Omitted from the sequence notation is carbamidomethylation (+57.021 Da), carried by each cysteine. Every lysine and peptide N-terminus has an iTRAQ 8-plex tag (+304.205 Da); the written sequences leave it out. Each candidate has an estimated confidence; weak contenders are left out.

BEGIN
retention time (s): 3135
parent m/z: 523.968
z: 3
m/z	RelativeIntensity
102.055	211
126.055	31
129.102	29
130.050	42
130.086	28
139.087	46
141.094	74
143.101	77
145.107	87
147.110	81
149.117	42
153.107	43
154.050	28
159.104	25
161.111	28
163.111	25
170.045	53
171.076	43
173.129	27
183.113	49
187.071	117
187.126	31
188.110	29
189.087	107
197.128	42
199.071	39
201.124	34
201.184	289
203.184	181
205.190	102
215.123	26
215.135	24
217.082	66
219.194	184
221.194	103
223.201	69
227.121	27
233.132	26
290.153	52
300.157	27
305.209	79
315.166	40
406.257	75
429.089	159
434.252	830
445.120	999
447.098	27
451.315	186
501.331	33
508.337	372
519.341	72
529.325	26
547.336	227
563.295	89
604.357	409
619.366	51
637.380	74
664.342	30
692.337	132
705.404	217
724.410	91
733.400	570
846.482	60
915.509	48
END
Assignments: 451.315 (y(1)+ +K), 508.337 (y(2)+ +G), 637.380 (y(3)+ +E), 724.410 (y(4)+ +S), 434.252 (b(1)+ +E), 547.336 (b(2)+ +L), 604.357 (b(3)+ +G), 733.400 (b(4)+ +E), 846.482 (b(5)+ +L), 619.366 (y(3)-H2O+), 529.325 (b(2)-H2O+), 915.509 (b(6)-H2O+), 406.257 (a(1)+), 519.341 (a(2)+), 705.404 (a(4)+), 173.129 (int LS-CO), 183.113 (int LS-H2O), 187.071 (int GE), 189.087 (int SE-CO), 199.071 (int SE-H2O), 201.124 (int LS), 217.082 (int SE), 300.157 (int LGE), 102.055 (Imm-E), 305.209 (tag ion)
Peptide call: ELGELSEGK, probability 99%
PTMs: only the fixed ones | Matched intensity: 54% | Backbone bonds with an ion: 8 of 8 | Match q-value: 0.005 | Order taken from the database: none

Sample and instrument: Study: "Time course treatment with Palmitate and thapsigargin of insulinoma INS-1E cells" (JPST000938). Material from Rattus rattus was analysed. Sample conditions: material: INS-1E insulinoma cells; strain: INS-1E. The proteins were cleaved with trypsin. Note that the data were acquired on LTQ Orbitrap Velos with HCD fragmentation.